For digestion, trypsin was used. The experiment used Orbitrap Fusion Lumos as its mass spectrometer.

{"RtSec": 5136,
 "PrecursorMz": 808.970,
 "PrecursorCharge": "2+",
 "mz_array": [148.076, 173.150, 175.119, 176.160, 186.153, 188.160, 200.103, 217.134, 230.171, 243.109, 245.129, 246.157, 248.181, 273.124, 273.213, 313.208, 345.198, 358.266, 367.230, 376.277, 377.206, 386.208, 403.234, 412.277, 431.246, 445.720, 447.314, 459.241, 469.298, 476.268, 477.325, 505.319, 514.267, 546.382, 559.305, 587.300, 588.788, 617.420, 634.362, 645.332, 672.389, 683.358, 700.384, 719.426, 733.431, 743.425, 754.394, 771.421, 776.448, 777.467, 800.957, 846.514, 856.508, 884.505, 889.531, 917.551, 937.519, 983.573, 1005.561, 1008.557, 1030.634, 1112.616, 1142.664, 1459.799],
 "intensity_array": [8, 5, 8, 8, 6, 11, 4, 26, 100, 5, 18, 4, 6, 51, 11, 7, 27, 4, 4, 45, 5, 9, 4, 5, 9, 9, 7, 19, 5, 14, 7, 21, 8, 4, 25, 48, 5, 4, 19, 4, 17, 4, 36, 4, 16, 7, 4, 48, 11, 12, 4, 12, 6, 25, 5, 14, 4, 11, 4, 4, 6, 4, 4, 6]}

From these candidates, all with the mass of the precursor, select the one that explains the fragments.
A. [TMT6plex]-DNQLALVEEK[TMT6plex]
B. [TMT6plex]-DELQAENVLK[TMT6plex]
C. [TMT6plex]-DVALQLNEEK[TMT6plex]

Select A ([TMT6plex]-DNQLALVEEK[TMT6plex]). Count the b and y ions that match: 15 for A, 2 for B and 7 for C.

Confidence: 0.99
Assignments: 376.277 is y(1), 505.319 is y(2), 634.362 is y(3), 733.431 is y(4), 846.514 is y(5), 917.551 is y(6), 1030.634 is y(7), 345.198 is b(1), 459.241 is b(2), 587.300 is b(3), 700.384 is b(4), 771.421 is b(5), 884.505 is b(6), 983.573 is b(7), 1112.616 is b(8), 358.266 is y(1)-H2O, 683.358 is b(4)-NH3, 754.394 is b(5)-NH3, 431.246 is a(2), 559.305 is a(3), 672.389 is a(4), 743.425 is a(5), 856.508 is a(6), 243.109 is NQ internal, 230.171 is tag ion